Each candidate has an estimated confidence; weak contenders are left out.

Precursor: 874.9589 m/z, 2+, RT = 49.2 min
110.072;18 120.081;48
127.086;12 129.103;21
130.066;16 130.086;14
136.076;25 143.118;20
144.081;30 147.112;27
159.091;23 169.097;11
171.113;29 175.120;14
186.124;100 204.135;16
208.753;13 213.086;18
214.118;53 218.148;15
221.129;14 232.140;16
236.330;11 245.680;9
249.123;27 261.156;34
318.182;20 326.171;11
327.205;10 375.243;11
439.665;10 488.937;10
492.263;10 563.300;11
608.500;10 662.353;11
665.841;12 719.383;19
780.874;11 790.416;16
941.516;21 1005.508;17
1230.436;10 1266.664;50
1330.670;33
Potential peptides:
1) AVFTPDLSQAGVAGLM(ox)R [99%]
Modified residues: oxidation on M16; Chemical formula: C76H125N21O24S; Calculated mass: 1747.8927 Da; Mass error: +6.0 ppm; Explained intensity: 31%; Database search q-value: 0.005; Neutral mass: 1747.903 Da
Peak annotations:
- 175.120: y1
- 492.263: y4
- 563.300: y5
- 662.353: y6
- 719.383: y7
- 790.416: y8
- 1005.508: y10
- 1330.670: y13
- 665.841: y13^2
- 171.113: b2
- 318.182: b3
- 941.516: y10-CH4SO
- 143.118: a2
- 326.171: internal PDL
- 120.081: immonium F

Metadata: Peptides were generated by digestion with trypsin. Acquired on Q Exactive with HCD.